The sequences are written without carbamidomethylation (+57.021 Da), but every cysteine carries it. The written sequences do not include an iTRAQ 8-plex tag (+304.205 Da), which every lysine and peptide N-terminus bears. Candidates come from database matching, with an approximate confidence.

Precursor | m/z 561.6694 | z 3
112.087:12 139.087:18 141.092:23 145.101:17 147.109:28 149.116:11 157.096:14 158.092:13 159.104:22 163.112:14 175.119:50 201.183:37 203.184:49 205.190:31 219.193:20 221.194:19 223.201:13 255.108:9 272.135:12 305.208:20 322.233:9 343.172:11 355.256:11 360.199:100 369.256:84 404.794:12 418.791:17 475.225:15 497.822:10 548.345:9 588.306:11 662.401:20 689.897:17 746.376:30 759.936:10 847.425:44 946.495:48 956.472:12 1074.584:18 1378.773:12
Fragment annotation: immonium R-NH3 at 112.09, y1-NH3 at 158.09, y1 at 175.12, y2-NH3 at 272.14, cleaved tag at 305.21, y3-NH3 at 343.17, y3 at 360.20, b1++ at 369.26, b2++ at 418.79, y4 at 475.23, b4++ at 497.82, b5++ at 548.35, y5 at 588.31, b7++ at 662.40, y7 at 746.38, y8 at 847.43, y9 at 946.50
Putative IDs:
- KVTGTLDANR (prob. 0.99)
Mods: only the fixed ones
Formula: C58[13C]14H127N21[15N]2O22
Mass error: -4.3 ppm
Share of listed intensity explained: 54%
Cleavages seen: 8 of 9
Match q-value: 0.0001
Neutral mass: 1681.986 Da
Residues whose order the peaks leave open: A8-N9

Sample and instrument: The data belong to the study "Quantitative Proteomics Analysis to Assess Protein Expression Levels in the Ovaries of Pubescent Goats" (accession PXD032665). Material from Capra hircus was analysed. Conditions of this sample: strain: Anhui white goat; material: ovary; itraq mix: prepubertal and pubertal ovaries. Protease: trypsin. MS instrument: Q Exactive HF.